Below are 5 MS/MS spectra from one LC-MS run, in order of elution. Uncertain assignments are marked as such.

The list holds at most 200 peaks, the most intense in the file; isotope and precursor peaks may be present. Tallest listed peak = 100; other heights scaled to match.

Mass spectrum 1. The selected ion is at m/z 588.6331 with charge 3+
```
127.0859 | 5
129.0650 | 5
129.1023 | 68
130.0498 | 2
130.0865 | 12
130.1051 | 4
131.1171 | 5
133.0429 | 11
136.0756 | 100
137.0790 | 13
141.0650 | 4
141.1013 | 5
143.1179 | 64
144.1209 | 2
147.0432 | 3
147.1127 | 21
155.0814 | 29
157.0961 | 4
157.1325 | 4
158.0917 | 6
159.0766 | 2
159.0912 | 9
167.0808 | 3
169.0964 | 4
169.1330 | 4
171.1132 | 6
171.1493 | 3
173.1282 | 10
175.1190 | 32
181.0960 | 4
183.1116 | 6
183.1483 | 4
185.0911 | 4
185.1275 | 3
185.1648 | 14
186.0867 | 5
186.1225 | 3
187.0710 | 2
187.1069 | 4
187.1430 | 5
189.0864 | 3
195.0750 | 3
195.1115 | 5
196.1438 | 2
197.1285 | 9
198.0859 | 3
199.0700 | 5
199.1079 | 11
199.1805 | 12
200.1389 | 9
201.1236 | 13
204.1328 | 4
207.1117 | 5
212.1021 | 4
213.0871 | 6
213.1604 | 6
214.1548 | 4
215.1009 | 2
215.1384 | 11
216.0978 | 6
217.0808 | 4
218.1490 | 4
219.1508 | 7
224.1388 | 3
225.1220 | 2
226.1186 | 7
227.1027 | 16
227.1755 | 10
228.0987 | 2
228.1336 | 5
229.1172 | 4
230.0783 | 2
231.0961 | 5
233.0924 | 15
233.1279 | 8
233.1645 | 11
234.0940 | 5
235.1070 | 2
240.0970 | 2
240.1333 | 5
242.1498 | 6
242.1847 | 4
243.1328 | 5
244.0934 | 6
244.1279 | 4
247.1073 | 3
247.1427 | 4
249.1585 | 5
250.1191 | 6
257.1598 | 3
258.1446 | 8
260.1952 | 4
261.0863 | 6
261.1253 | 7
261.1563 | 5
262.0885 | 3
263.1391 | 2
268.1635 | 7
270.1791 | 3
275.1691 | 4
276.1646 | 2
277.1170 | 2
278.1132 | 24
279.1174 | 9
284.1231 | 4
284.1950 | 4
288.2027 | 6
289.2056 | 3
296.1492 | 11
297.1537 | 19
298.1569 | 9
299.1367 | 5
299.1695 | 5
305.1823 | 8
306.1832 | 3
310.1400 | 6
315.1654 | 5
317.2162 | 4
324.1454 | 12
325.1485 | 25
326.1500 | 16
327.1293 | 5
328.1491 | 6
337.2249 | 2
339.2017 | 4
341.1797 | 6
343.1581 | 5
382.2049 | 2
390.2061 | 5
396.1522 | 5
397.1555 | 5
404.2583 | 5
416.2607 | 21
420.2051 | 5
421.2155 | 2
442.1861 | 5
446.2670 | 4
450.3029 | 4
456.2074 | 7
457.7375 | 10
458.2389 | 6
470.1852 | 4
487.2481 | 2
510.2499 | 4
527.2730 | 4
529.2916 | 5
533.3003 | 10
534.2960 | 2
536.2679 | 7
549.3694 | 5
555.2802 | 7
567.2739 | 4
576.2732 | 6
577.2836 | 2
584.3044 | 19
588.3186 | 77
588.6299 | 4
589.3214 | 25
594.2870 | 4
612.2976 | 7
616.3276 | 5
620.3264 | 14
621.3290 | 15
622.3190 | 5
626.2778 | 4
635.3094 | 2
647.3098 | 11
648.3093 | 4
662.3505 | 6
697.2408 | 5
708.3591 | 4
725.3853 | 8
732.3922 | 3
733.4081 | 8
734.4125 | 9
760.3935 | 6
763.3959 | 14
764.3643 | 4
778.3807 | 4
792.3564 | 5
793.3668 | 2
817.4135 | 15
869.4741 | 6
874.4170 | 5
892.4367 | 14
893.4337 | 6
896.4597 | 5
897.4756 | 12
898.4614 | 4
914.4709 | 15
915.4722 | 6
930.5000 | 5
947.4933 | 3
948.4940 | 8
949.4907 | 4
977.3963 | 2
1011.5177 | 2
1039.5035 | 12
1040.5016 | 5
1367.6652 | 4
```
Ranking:
1. [Carbamidomethyl]-LPETNLFETEETRK - 70%
2. something else - 30%
Identified fragments: 129.1023 (y1-H2O) | 130.0865 (y1-NH3) | 130.1051 (y1-H2O M+1) | 143.1179 (a1) | 144.1209 (a1 M+1) | 147.1127 (y1) | 171.1132 (b1) | 268.1635 (b2) | 382.2049 (y6^2+) | 404.2583 (y3) | 533.3003 (y4) | 584.3044 (a5) | 588.6299 (prec^3+) | 594.2870 (b5-H2O) | 612.2976 (b5) | 662.3505 (y5) | 708.3591 (b6-NH3) | 725.3853 (b6) | 763.3959 (y6) | 874.4170 (y7-H2O) | 892.4367 (y7) | 893.4337 (y7 M+1) | 1039.5035 (y8) | 1040.5016 (y8 M+1) | 1367.6652 (y11)

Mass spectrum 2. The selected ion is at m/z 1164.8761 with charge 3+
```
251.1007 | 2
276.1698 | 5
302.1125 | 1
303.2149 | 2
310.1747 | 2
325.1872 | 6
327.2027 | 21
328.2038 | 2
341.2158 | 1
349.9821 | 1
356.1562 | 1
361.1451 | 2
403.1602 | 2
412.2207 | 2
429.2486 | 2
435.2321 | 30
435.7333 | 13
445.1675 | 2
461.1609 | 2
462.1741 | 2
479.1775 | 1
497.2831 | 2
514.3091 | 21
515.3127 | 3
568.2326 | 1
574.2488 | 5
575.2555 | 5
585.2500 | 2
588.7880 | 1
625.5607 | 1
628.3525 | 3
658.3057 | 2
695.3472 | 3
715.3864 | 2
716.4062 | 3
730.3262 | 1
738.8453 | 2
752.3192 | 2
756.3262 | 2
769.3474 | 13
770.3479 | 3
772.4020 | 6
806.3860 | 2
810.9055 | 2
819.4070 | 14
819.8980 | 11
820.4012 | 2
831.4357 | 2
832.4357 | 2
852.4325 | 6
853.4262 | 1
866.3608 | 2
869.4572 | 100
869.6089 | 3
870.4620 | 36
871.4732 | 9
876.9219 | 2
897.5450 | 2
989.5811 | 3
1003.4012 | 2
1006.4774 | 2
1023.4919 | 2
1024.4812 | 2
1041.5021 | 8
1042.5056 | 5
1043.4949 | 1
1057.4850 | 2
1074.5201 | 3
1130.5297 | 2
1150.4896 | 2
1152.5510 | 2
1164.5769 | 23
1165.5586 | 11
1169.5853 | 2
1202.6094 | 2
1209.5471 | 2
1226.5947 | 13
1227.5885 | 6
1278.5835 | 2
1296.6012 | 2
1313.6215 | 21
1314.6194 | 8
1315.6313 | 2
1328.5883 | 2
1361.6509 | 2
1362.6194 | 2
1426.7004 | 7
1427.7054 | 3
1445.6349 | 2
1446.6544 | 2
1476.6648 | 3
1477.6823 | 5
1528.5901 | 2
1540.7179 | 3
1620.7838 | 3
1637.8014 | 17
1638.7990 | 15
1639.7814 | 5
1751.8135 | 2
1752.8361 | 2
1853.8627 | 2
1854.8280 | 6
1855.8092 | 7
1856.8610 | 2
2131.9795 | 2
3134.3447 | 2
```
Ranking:
1. LNVFKNDQDTWDYTN[Deamidated]PNLSGQGDPGSNPNKR - 75%
2. LNVFKNDQDTWDYTNPNLSGQGDPGSNPNKR at M+1 - 25%
The extra dalton could be deamidation or an isotope peak.
Identified fragments for the first candidate: 276.1698 (FK internal) | 302.1125 (WD internal) | 303.2149 (y2) | 310.1747 (b3-NH3) | 325.1872 (PNL internal) | 327.2027 (b3) | 328.2038 (b3 M+1) | 356.1562 (PGSN internal) | 403.1602 (DTW internal) | 412.2207 (PNLS internal) | 435.2321 (y8^2+) | 435.7333 (y8^2+ M+1) | 497.2831 (y4-NH3) | 514.3091 (y4) | 515.3127 (y4 M+1) | 628.3525 (y5) | 715.3864 (y6) | 716.4062 (b6) | 730.3262 (b12-NH3^2+) | 738.8453 (b12^2+) | 772.4020 (y7) | 810.9055 (y16-NH3^2+) | 819.4070 (y16^2+) | 831.4357 (b7) | 832.4357 (b7 M+1) | 852.4325 (y8-NH3) | 869.4572 (y8) | 870.4620 (y8 M+1) | 871.4732 (y8 M+2) | 876.9219 (y17^2+) | 1023.4919 (y10-H2O) | 1024.4812 (y10-NH3) | 1041.5021 (y10) | 1042.5056 (y10 M+1) | 1057.4850 (b9-NH3) | 1074.5201 (b9) | 1152.5510 (y11-NH3) | 1169.5853 (y11) | 1209.5471 (y12-NH3) | 1226.5947 (y12) | 1227.5885 (y12 M+1) | 1296.6012 (y13-NH3) | 1313.6215 (y13) | 1314.6194 (y13 M+1) | 1315.6313 (y13 M+2) | 1361.6509 (b11) | 1426.7004 (y14) | 1427.7054 (y14 M+1) | 1476.6648 (b12) | 1540.7179 (y15) | 1620.7838 (y16-NH3) | 1637.8014 (y16) | 1638.7990 (y16 M+1) | 1853.8627 (y18) | 1855.8092 (b15) | 2131.9795 (y20)

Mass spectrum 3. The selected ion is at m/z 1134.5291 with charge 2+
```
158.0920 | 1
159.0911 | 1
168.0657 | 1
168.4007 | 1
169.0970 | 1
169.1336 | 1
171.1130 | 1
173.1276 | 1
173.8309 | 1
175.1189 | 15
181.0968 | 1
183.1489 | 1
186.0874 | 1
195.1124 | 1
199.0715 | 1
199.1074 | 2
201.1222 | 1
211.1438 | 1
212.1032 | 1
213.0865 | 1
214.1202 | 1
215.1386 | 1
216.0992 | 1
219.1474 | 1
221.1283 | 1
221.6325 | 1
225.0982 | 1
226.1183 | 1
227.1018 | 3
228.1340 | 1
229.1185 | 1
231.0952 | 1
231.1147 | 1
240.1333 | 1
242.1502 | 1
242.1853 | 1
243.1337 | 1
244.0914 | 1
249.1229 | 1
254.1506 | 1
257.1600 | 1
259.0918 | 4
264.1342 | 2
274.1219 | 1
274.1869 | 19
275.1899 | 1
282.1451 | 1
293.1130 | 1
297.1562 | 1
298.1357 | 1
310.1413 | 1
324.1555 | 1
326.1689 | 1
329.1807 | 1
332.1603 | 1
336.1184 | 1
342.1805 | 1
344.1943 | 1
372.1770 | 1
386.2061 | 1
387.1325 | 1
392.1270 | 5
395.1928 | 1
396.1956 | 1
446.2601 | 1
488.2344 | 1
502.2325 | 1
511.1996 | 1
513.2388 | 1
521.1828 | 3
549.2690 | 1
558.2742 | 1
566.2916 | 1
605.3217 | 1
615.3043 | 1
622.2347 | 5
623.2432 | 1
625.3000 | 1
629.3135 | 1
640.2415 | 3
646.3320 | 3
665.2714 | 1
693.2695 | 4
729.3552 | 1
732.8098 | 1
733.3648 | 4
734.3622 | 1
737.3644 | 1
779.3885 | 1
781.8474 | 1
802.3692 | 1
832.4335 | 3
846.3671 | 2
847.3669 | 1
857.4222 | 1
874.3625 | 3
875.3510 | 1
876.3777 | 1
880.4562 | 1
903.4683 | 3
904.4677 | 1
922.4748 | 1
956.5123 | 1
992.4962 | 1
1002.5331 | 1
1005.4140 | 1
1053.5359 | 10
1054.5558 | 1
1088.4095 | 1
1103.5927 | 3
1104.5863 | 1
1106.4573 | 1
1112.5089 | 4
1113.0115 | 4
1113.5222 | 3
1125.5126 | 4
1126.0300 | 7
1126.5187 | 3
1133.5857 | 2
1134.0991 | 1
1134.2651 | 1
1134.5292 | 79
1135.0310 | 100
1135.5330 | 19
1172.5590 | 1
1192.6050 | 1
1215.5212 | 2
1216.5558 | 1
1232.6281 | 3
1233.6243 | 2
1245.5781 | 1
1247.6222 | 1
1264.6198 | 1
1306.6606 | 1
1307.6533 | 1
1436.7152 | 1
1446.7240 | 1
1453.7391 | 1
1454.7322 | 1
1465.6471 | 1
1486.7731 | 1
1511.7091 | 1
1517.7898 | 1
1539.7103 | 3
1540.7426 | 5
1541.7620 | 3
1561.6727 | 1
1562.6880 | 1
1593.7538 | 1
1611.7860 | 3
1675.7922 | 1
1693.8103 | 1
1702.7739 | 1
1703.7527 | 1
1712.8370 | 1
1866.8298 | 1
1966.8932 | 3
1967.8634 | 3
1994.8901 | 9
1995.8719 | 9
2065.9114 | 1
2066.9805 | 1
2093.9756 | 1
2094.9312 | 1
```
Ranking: none found

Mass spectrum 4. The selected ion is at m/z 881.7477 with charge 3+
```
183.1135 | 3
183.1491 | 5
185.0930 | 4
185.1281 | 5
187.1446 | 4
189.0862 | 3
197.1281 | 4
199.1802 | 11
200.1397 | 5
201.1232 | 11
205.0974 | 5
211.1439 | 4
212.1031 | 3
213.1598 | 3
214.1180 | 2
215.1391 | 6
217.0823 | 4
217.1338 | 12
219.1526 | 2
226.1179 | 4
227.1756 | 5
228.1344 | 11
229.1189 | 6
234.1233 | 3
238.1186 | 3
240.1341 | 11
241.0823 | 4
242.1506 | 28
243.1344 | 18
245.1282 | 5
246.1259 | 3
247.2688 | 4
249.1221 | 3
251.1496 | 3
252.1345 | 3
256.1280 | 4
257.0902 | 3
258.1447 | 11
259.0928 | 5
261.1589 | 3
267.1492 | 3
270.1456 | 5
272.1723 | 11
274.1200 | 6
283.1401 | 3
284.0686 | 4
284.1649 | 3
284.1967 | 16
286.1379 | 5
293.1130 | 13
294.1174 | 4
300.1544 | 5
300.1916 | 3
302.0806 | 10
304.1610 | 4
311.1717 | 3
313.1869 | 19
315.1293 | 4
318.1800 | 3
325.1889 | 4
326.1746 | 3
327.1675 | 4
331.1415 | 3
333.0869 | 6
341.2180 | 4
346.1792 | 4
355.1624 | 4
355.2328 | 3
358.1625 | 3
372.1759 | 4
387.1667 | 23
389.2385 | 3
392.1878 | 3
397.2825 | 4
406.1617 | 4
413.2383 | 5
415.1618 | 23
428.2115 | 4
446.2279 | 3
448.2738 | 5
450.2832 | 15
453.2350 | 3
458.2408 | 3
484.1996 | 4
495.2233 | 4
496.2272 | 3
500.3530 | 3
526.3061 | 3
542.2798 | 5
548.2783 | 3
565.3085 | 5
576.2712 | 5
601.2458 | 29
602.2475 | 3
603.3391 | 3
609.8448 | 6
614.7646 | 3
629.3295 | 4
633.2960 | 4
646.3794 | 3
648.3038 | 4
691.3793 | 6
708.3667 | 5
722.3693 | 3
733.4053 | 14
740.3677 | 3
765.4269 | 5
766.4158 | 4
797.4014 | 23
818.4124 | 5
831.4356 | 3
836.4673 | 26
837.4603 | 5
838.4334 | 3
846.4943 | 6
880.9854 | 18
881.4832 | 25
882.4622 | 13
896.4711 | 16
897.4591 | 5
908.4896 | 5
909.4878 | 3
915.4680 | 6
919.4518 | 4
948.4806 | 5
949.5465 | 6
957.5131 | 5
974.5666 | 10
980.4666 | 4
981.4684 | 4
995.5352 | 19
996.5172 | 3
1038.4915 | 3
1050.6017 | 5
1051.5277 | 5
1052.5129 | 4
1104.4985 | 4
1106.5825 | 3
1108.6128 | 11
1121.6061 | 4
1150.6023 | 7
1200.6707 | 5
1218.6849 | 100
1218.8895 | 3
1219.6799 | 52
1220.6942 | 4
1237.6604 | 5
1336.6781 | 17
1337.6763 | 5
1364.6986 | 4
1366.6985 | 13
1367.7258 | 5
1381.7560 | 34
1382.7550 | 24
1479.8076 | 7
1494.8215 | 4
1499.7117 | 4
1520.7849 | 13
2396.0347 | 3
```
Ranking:
1. C[Pyro-carbamidomethyl]SAIWSEDGC[Carbamidomethyl]IYPATIASIDFKR - 70%
2. something else - 30%
Identified fragments: 217.1338 (y3-NH3^2+) | 252.1345 (PAT-H2O internal) | 270.1456 (PAT internal) | 284.0686 (b3-H2O) | 302.0806 (b3) | 331.1415 (GC[Carbamidomethyl]I internal) | 333.0869 (DGC[Carbamidomethyl] internal) | 415.1618 (b4) | 450.2832 (y3) | 458.2408 (SAIW internal) | 548.2783 (y4-NH3) | 565.3085 (y4) | 601.2458 (b5) | 602.2475 (b5 M+1) | 609.8448 (y11^2+) | 691.3793 (y12^2+) | 765.4269 (y6) | 836.4673 (y7) | 949.5465 (y8) | 1050.6017 (y9) | 1200.6707 (y11-H2O) | 1218.6849 (y11) | 1219.6799 (y11 M+1) | 1381.7560 (y12) | 1382.7550 (y12 M+1) | 1494.8215 (y13)

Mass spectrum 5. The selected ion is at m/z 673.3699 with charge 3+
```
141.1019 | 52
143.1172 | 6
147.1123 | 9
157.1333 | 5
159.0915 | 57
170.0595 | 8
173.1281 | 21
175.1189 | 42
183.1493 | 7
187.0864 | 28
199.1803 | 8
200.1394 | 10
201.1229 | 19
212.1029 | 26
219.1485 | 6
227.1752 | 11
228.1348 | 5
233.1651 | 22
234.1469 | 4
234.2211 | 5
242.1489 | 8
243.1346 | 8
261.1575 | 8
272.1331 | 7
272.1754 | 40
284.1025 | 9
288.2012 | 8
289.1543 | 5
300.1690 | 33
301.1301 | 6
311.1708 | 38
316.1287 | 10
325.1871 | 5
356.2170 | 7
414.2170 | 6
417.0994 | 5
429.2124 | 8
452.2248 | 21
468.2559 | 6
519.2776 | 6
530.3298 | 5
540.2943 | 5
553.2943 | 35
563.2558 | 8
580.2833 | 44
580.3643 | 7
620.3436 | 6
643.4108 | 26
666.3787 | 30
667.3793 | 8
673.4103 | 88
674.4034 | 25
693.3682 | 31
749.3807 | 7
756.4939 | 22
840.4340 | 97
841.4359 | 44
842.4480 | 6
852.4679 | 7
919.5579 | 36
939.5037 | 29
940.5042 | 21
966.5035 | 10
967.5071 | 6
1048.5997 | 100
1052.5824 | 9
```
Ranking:
1. PNVLEIWNLVFIQYNR - 99%
Identified fragments: 159.0915 (Imm-W) | 175.1189 (y1) | 200.1394 (NL-CO internal) | 212.1029 (b2) | 228.1348 (NL internal) | 233.1651 (FI-CO internal) | 242.1489 (IQ internal) | 243.1346 (LE internal) | 261.1575 (FI internal) | 272.1331 (y2-NH3) | 272.1754 (IW-CO internal) | 300.1690 (IW internal) | 301.1301 (WN internal) | 311.1708 (b3) | 356.2170 (LEI internal) | 429.2124 (EIW internal) | 452.2248 (y3) | 553.2943 (b5) | 563.2558 (y4-NH3) | 580.2833 (y4) | 666.3787 (b6) | 667.3793 (b6 M+1) | 693.3682 (y5) | 840.4340 (y6) | 841.4359 (y6 M+1) | 852.4679 (b7) | 939.5037 (y7) | 940.5042 (y7 M+1) | 966.5035 (b8) | 967.5071 (b8 M+1) | 1052.5824 (y8)

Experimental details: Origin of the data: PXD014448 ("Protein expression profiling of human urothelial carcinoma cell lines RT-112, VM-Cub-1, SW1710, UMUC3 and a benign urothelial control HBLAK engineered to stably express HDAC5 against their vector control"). The biological material was derived from Homo sapiens. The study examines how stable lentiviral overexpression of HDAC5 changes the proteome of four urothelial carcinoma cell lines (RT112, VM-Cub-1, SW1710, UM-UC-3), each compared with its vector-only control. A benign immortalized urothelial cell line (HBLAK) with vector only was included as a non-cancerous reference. Sample conditions: strain: UM-UC-3; material: cultured cells; genotype: HDAC5 overexpression (lentiviral); health: urothelial carcinoma; medium: DMEM GlutaMAX with 10% fetal calf serum. Cleavage enzyme: trypsin. Precursors were fragmented using HCD; instrument: Q Exactive.